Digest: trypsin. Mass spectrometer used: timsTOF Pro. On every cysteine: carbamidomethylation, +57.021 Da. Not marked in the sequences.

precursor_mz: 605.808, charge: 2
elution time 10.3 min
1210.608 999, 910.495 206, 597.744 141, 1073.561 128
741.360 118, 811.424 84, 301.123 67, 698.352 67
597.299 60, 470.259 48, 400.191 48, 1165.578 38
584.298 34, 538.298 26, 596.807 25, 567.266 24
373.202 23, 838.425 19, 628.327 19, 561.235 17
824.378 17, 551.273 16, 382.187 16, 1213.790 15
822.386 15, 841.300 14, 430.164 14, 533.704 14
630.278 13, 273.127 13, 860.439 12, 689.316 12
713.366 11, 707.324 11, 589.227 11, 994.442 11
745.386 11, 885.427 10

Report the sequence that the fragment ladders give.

The neutral mass of the precursor (m/z 605.808, 2+) is 1209.601 Da.

y-ion series, C-terminus onward, starting at 19.018 (water plus a proton):
y ion 373.202: +354.184 = residues not identified by this step
y ion 470.259: +97.057 = P
y ion 584.298: +114.039 = N
y ion 698.352: +114.054 = N
y ion 811.424: +113.072 = L/I
y ion 910.495: +99.071 = V
y ion 1073.561: +163.066 = Y
Last y -> MH+ (whole peptide): 137.05 = H

Beginning at a proton (1.007), read the b ions from the N-terminus:
b2 301.123: +300.116 = perhaps H + Y, or N + W (order unknown)
b3 400.191: +99.068 = V
b ion 741.360: +341.169 = residues not identified by this step
b ion 838.425: +97.065 = P
Interval from the last b ion to the full peptide (MH+ less H2O): 354.17 = residues not identified by this step

Sequence with mass gaps: HYVLNNP[354.184 Da]. L stands for leucine or isoleucine, which have the same mass.

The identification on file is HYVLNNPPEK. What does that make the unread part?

PEK weighs 354.190, for the gap of 354.184.
Total: 1209.614 Da calculated, 1209.601 Da from the precursor.

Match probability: 99%
Annotation: prec = 1210.608, y8 = 910.495, y9 = 1073.561, b6 = 741.360, y7 = 811.424, b2 = 301.123, y6 = 698.352, prec-NH3++ = 597.299, y4 = 470.259, b3 = 400.191, y5 = 584.298, prec-H2O++ = 596.807, y5-NH3 = 567.266, y3 = 373.202, b7 = 838.425, b3-H2O = 382.187, a6 = 713.366